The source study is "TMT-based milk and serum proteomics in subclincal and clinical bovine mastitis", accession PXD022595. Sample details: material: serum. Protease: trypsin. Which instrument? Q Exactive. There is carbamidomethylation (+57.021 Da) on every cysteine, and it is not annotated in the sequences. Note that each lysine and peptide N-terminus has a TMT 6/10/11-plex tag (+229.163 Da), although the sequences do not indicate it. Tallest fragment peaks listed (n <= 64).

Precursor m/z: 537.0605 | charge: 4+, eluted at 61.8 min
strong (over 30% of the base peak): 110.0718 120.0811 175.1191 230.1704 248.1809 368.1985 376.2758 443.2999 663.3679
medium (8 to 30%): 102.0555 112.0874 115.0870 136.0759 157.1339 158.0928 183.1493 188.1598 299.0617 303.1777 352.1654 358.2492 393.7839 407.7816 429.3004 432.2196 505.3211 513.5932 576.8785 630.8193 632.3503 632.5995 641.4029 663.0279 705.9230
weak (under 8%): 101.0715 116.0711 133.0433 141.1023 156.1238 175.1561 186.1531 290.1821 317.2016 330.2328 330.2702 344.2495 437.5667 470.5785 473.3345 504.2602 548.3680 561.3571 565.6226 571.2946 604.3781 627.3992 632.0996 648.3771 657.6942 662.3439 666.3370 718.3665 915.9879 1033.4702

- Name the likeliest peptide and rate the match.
  QKVAPLGEEFREGAR
Confidence: high, 99%

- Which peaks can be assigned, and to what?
  230.1704 [cleaved tag]; 368.1985 [y6²⁺]; 443.2999 [b4²⁺]; 175.1191 [y1]; 120.0811 [F immonium]; 407.7816 [b3²⁺]; 102.0555 [E immonium]; 358.2492 [b2²⁺]; 630.8193 [y11²⁺]; 303.1777 [y3]; 641.4029 [b8²⁺]; 705.9230 [b9²⁺]; 432.2196 [y4]; 576.8785 [b7²⁺]; 112.0874 [R-NH3 immonium]; 158.0928 [y1-NH3]; 666.3370 [y12²⁺]; 548.3680 [b6²⁺]; 571.2946 [y5-NH3]; 1033.4702 [y9-NH3]; 718.3665 [y6-NH3]; 101.0715 [Q immonium]; 330.2328 [a1]

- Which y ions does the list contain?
  y1, y3, y4, y6, y11 and y12.

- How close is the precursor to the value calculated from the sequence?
  That is an error of +1.0 ppm, since the calculated m/z is 537.0600.